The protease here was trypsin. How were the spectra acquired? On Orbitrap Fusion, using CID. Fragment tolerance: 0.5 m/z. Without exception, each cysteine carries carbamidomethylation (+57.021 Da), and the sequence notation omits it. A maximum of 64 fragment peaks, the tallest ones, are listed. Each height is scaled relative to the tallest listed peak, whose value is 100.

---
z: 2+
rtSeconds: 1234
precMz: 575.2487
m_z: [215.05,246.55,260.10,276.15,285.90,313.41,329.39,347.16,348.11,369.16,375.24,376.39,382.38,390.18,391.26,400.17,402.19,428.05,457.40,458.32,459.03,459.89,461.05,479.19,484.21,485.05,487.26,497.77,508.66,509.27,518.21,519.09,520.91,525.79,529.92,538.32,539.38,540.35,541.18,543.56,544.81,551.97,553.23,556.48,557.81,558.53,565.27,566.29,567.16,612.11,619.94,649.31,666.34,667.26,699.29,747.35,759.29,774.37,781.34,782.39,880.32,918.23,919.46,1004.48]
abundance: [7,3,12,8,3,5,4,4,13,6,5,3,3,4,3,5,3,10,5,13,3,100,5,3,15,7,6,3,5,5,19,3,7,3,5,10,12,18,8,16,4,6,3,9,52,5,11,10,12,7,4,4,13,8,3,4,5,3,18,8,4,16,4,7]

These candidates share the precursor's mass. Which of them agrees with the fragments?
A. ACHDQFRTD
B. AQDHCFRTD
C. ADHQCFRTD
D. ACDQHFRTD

It's A: ACHDQFRTD. b and y ions matched to peaks: 13 for A, 7 for B, 7 for C and 11 for D.

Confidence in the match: 99%
Fragment ions: 538.32 = y4, 666.34 = y5, 781.34 = y6, 459.89 = y7^2, 369.16 = b3, 484.21 = b4, 759.29 = b6, 458.32 = b7^2, 649.31 = y5-NH3, 782.39 = y6 iso1